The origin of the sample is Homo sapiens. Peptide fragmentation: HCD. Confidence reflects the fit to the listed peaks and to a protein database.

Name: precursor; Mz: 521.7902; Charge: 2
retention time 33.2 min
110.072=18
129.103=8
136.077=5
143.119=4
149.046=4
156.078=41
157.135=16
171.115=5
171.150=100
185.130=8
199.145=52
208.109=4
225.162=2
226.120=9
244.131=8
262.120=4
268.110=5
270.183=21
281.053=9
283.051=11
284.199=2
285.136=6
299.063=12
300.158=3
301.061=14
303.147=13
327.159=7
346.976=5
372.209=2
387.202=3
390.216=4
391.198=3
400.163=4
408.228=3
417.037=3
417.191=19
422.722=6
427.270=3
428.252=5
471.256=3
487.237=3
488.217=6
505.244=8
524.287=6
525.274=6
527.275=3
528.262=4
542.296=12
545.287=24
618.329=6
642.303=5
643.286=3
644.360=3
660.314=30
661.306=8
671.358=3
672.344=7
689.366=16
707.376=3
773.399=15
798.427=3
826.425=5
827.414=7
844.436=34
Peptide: VVALDKNFH
Confidence: 99%
Mods: none
Formula: C48H75N13O13
Theoretical neutral mass: 1041.5607 Da
Precursor mass error: +4.9 ppm
Matched intensity: 72%
Bonds covered: 7 of 8
Organism: Homo sapiens
Order taken from the database: none
Labelled peaks:
mz,ion
156.078,y1
303.147,y2
417.191,y3
545.287,y4
660.314,y5
773.399,y6
387.202,y6^2
844.436,y7
422.722,y7^2
199.145,b2
270.183,b3
285.136,y2-18
400.163,y3-17
527.275,y4-18
528.262,y4-17
642.303,y5-18
643.286,y5-17
826.425,y7-18
827.414,y7-17
171.150,a2
143.119,internal-VA-28
157.135,internal-AL-28
171.115,internal-VA
185.130,internal-AL
244.131,internal-DK
262.120,internal-NF
284.199,internal-VAL
300.158,internal-ALD
390.216,internal-KNF
428.252,internal-ALDK
471.256,internal-LDKN
505.244,internal-DKNF
110.072,imm H